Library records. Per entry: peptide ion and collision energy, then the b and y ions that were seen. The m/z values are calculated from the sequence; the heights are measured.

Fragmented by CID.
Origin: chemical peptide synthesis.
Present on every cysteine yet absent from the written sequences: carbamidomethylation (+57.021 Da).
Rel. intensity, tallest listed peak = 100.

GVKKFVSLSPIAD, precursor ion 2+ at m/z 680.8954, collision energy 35
373.732 (3%) (b7^2)
413.287 (1%) (b4)
415.219 (16%) (y4)
502.251 (17%) (y5)
522.316 (3%) (b10^2)
538.803 (2%) (y10^2)
560.355 (3%) (b5)
578.858 (17%) (b11^2)
602.850 (100%) (y11^2)
614.377 (16%) (b12^2)
615.335 (12%) (y6)
652.385 (3%) (y12^2)
659.424 (20%) (b6)
702.367 (9%) (y7)
746.456 (2%) (b7)
801.435 (2%) (y8)
859.540 (25%) (b8)
946.572 (21%) (b9)
948.504 (3%) (y9)
1076.599 (3%) (y10)
1156.709 (2%) (b11)
1204.694 (1%) (y11)

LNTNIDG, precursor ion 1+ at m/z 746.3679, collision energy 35
228.134 (1%) (b2)
329.182 (7%) (b3)
418.193 (2%) (y4)
443.225 (19%) (b4)
519.241 (11%) (y5)
556.309 (100%) (b5)
671.336 (46%) (b6)

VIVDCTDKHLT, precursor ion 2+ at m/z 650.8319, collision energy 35
213.160 (11%) (b2)
233.150 (2%) (y2)
307.169 (3%) (y5^2)
312.228 (4%) (b3)
357.693 (1%) (y6^2)
370.208 (4%) (y3)
427.255 (6%) (b4)
437.708 (6%) (y7^2)
495.221 (6%) (y8^2)
498.303 (12%) (y4)
534.761 (37%) (b9^2)
544.756 (34%) (y9^2)
587.286 (4%) (b5)
591.303 (100%) (b10^2)
601.298 (11%) (y10^2)
613.330 (3%) (y5)
714.378 (3%) (y6)
803.360 (7%) (b7)
874.409 (10%) (y7)
931.455 (4%) (b8)
989.436 (12%) (y8)
1068.514 (5%) (b9)
1088.504 (11%) (y9)

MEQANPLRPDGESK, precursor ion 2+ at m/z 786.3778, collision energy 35
234.145 (11%) (y2)
261.090 (3%) (b2)
363.187 (2%) (y3)
389.149 (12%) (b3)
394.698 (1%) (y7^2)
420.209 (47%) (y4)
460.186 (12%) (b4)
470.737 (2%) (b8^2)
499.767 (3%) (y9^2)
535.236 (3%) (y5)
556.788 (9%) (y10^2)
574.229 (11%) (b5)
576.777 (3%) (b10^2)
592.307 (8%) (y11^2)
605.288 (2%) (b11^2)
632.289 (77%) (y6)
656.336 (47%) (y12^2)
669.809 (1%) (b12^2)
671.282 (3%) (b6)
713.325 (8%) (b13^2)
720.857 (14%) (y13^2)
901.474 (4%) (y8)
940.467 (91%) (b8)
998.527 (100%) (y9)
1037.520 (1%) (b9)
1112.569 (28%) (y10)
1152.547 (83%) (b10)
1183.607 (17%) (y11)
1209.568 (3%) (b11)
1311.665 (4%) (y12)
1338.611 (46%) (b12)
1425.643 (8%) (b13)

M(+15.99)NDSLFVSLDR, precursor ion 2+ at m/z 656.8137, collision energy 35
262.086 (7%) (b2)
290.146 (7%) (y2)
295.169 (1%) (y5^2)
377.113 (14%) (b3)
403.230 (11%) (y3)
464.145 (8%) (b4)
490.262 (100%) (y4)
577.229 (12%) (b5)
589.330 (47%) (y5)
724.297 (14%) (b6)
736.399 (76%) (y6)
823.365 (26%) (b7)
849.483 (22%) (y7)
910.398 (4%) (b8)
936.515 (34%) (y8)
1023.482 (3%) (b9)
1051.542 (19%) (y9)
1138.509 (4%) (b10)
1165.585 (2%) (y10)

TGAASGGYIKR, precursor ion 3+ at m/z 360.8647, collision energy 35
159.076 (16%) (b2)
230.114 (8%) (b3)
301.151 (3%) (b4)
347.206 (6%) (y6^2)
390.722 (25%) (y7^2)
426.240 (58%) (y8^2)
461.759 (100%) (y9^2)
490.270 (58%) (y10^2)

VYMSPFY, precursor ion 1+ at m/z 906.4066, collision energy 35
329.150 (9%) (y2)
394.180 (2%) (b3)
426.202 (100%) (y3)
481.212 (8%) (b4)
513.234 (36%) (y4)
578.264 (6%) (b5)
644.275 (17%) (y5)
725.333 (34%) (b6)
807.338 (2%) (y6)

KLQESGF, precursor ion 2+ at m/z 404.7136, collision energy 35
166.086 (45%) (y1)
223.108 (30%) (y2)
242.186 (19%) (b2)
310.140 (31%) (y3)
322.174 (3%) (b6^2)
370.245 (100%) (b3)
439.182 (100%) (y4)
499.287 (41%) (b4)
567.241 (25%) (y5)
586.320 (32%) (b5)
643.341 (80%) (b6)

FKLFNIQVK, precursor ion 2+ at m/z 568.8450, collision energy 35
246.181 (2%) (y2)
276.171 (29%) (b2)
374.240 (3%) (y3)
389.255 (17%) (b3)
446.258 (1%) (b7^2)
487.324 (7%) (y4)
495.311 (22%) (y8^2)
536.323 (5%) (b4)
601.367 (12%) (y5)
650.366 (1%) (b5)
748.435 (49%) (y6)
763.450 (3%) (b6)
861.519 (100%) (y7)
891.509 (3%) (b7)
990.577 (7%) (b8)

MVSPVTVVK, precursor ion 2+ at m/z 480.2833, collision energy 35
231.116 (25%) (b2)
318.148 (9%) (b3)
365.229 (5%) (y7^2)
642.419 (17%) (y6)
729.451 (100%) (y7)
813.454 (1%) (b8)
828.519 (8%) (y8)